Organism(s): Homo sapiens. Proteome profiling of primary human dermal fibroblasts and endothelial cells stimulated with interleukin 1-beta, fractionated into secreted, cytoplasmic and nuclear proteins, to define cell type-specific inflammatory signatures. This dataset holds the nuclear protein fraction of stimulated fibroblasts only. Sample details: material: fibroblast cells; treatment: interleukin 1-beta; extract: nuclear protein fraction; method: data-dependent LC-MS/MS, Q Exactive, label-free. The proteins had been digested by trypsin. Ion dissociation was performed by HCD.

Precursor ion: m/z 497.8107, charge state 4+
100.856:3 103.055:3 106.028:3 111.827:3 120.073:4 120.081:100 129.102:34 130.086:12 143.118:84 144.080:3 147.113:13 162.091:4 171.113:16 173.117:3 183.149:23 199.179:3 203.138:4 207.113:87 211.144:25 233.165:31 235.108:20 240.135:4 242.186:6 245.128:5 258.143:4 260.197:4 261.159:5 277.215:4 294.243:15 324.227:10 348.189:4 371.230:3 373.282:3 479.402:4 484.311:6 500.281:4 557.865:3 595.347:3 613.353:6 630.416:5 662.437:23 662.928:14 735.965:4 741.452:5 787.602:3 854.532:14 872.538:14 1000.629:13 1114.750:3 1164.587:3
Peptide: GLSFLFPLLKLEKELLK
ID confidence: 99%
PTMs: none
Chemical formula: C98H162N20O23
Precursor mass error: +0.8 ppm
Explained intensity: 86%
Protein match: Eukaryotic translation initiation factor 4 gamma 2 (EIF4G2, P78344)
Neutral mass: 1987.214 Da
Residues the ladder does not order: G1-L2, F4-L5, P7-L9, L11-E12, K13-E14
Assigned peaks: immonium F (120.081), y1-H2O (129.102), y1-NH3 (130.086), a2 (143.118), y1 (147.113), b2 (171.113), int PL-CO (183.149), int SF-CO (207.113), int PL (211.144), int FL-CO (233.165), int SF (235.108), b3-H2O (240.135), y2-H2O (242.186), int FP (245.128), b3 (258.143), y2 (260.197), int FL (261.159), int PLL (324.227), int LSF (348.189), y6-H2O++ (371.230), y3 (373.282), y4-H2O (484.311), b5-H2O (500.281), y5 (630.416), y11++ (662.437), y12++ (735.965), y6-H2O (741.452), y7-H2O (854.532), y7 (872.538), y8 (1000.629)